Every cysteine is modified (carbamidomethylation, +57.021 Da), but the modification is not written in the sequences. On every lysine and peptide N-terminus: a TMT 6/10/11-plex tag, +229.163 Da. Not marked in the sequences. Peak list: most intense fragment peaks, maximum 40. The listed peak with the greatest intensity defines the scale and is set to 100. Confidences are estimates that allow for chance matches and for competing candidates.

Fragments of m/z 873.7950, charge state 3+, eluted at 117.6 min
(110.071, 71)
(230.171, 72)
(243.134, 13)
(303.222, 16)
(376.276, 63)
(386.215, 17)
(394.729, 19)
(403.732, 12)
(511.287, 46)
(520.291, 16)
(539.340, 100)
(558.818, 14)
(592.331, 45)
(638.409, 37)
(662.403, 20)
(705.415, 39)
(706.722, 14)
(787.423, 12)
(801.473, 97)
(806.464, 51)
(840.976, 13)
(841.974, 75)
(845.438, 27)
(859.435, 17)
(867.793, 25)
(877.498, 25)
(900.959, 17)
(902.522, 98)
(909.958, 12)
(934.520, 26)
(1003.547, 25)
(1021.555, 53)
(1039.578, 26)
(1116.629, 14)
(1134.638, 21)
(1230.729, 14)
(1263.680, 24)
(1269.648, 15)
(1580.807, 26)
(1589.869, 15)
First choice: TFNLTAGSLESTEHTYVYK - near certain, 99%
Modified residues: only the fixed ones | Molecular formula: C113[13C]8H185N25[15N]2O37 | Theoretical neutral mass: 2618.3634 Da | Error: -0.1 ppm | Intensity explained: 80% | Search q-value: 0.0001 | Source protein: Pyridoxal-dependent decarboxylase domain-containing protein 1 (PDXDC1, A0ABI7Y0Y9) | Protein positions: 689-707 | Species: Felis catus
Assignments: 110.071 -> immonium H, 230.171 -> intact tag, 243.134 -> int. LE, 303.222 -> a1, 376.276 -> y1, 511.287 -> y6-H2O++, 520.291 -> y6++, 539.340 -> y2, 592.331 -> b3, 638.409 -> y3, 705.415 -> b4, 801.473 -> y4, 806.464 -> b5, 859.435 -> b14++, 867.793 -> prec-H2O+++, 877.498 -> b6, 900.959 -> b15-H2O++, 902.522 -> y5, 909.958 -> b15++, 934.520 -> b7, 1003.547 -> b8-H2O, 1021.555 -> b8, 1039.578 -> y6, 1116.629 -> b9-H2O, 1134.638 -> b9, 1263.680 -> b10, 1580.807 -> b13

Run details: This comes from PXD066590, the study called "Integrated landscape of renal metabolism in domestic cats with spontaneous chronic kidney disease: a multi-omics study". Sample: Felis catus. The study profiles metabolic reprogramming in the kidneys of domestic cats with spontaneous chronic kidney disease, comparing healthy controls, early-stage (IRIS 1/2) and late-stage (IRIS 3/4) CKD. Renal cortex and medulla proteomes were measured with TMT 6-plex multiplexing, with pooled reference channels in every set, alongside serum metabolomics and tissue RNA-seq. Experimental condition: material: kidney medulla. Proteins were subjected to digestion with trypsin. Spectra from Orbitrap Fusion Lumos.